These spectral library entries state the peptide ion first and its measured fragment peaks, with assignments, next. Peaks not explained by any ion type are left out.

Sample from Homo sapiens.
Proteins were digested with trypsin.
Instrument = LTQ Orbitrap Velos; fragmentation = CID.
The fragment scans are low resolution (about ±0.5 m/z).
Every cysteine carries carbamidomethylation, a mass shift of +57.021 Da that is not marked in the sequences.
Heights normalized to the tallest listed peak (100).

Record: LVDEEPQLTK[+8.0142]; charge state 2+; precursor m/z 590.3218
185.15  13 <a2>; 213.10  11 <b2>; 328.28  7 <b3>; 484.47  13 <y8 2+>; 594.38  6 <y5>;
723.38  18 <y6>; 724.41  11 <y6 M+1>; 852.43  12 <y7>; 853.41  6 <y7 M+1>; 950.41  6 <y8-NH3>;
967.41  100 <y8>; 968.44  72 <y8 M+1>; 1066.53  4 <y9>
Reliability: 98%

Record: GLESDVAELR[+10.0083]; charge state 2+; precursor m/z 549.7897
272.20  9 <a3>; 298.26  17 <y2>; 300.16  19 <b3>; 369.24  6 <b4-H2O>; 427.29  37 <y3>;
484.19  21 <b5-H2O>; 485.10  7 <b5-H2O M+1>; 498.23  74 <y4>; 499.23  12 <y4 M+1>; 502.11  15 <b5>;
597.28  36 <y5>; 598.26  8 <y5 M+1>; 672.26  13 <b7>; 712.31  24 <y6>; 713.31  11 <y6 M+1>;
781.37  13 <y7-H2O>; 799.36  100 <y7>; 800.34  25 <y7 M+1>; 801.27  6 <b8>; 910.36  9 <y8-H2O>;
914.42  7 <b9>; 928.32  29 <y8>; 929.33  8 <y8 M+1>
Reliability: 99%